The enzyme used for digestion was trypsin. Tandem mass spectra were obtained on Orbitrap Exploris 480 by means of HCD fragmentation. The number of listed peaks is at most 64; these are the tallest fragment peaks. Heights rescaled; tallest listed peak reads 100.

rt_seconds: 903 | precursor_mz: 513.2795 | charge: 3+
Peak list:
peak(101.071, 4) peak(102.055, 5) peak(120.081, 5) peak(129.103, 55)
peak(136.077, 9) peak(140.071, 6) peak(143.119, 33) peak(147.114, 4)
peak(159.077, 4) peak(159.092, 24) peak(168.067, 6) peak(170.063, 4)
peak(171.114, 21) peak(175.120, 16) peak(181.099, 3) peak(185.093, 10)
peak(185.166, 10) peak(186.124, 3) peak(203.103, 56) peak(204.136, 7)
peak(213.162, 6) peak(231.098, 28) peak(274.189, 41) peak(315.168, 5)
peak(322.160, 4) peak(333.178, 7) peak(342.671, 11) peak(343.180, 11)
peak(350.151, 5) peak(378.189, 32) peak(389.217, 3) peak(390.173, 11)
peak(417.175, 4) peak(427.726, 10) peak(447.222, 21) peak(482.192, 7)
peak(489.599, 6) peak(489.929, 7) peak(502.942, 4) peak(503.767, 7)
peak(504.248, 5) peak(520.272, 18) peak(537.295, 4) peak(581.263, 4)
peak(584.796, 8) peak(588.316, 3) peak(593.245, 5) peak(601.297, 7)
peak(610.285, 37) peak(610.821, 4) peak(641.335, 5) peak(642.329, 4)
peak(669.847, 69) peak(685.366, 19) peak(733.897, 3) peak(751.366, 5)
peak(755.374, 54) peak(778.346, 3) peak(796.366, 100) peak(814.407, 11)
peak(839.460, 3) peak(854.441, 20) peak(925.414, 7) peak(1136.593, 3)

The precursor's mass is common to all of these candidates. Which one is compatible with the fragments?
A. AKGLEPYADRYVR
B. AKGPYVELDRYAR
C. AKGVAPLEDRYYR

Option A. Looking at matched b and y ions, we get 7 for A, 4 for B and 4 for C.

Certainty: confident, 99%
Explained peaks:
102.06: immonium E
136.08: immonium Y
175.12: y1
274.19: y2
489.60: y12 3+
489.93: y12 3+ M+1
520.27: y8 2+
584.80: y9 2+
641.34: y10 2+
669.85: y11 2+
733.90: y12 2+
Probably co-isolated: TEWYNEGK (2+, m/z 513.73): y1 147.11, y2 204.14, b2 231.10, y3 333.18, b3 417.18, y4 447.22, y5 610.29, y6 796.37, y7 925.41